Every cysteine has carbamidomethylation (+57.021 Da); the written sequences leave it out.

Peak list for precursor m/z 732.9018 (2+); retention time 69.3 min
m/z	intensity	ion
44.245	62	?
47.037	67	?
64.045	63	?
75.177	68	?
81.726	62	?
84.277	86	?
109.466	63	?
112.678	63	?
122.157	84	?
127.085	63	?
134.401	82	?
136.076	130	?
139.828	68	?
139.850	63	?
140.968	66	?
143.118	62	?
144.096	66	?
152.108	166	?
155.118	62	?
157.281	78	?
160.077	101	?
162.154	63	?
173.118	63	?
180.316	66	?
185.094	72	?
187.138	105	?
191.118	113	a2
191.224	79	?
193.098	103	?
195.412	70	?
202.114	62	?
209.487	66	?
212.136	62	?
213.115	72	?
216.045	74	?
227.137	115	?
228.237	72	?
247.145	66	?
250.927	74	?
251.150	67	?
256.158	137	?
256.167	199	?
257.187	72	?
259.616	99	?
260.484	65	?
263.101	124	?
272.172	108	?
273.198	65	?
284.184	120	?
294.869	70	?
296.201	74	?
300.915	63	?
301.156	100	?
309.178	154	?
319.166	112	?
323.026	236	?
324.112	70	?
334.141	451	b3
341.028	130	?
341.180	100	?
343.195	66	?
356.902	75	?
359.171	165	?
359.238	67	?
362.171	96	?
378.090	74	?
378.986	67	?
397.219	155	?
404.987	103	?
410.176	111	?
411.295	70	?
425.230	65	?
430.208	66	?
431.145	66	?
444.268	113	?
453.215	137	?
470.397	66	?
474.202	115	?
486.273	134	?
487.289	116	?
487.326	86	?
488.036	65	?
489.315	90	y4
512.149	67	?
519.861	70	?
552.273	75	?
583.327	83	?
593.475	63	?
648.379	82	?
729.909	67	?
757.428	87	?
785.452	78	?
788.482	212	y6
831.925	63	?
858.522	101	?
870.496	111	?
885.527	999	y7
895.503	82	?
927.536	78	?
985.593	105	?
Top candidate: AFDFVPWISVKR (90%)
Backbone bonds with an ion: 4 of 11
Protein: Uncharacterized protein (CHLRE_11g467757v5, A0A2K3D7X7)
Location: 578-589
Observed mass: 1463.789 Da
Residues whose order the peaks leave open: A1-D3, F4-V5, W7-I8, S9-R12

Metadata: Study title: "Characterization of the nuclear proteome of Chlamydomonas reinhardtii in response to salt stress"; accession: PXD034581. Sample source (organism): Chlamydomonas reinhardtii. Experimental condition: strain: CC-503 cw92 mt+; material: cells; extract: nuclear proteins; medium: TAP medium; time: 24 h. The sample was digested using trypsin. The data come from maXis.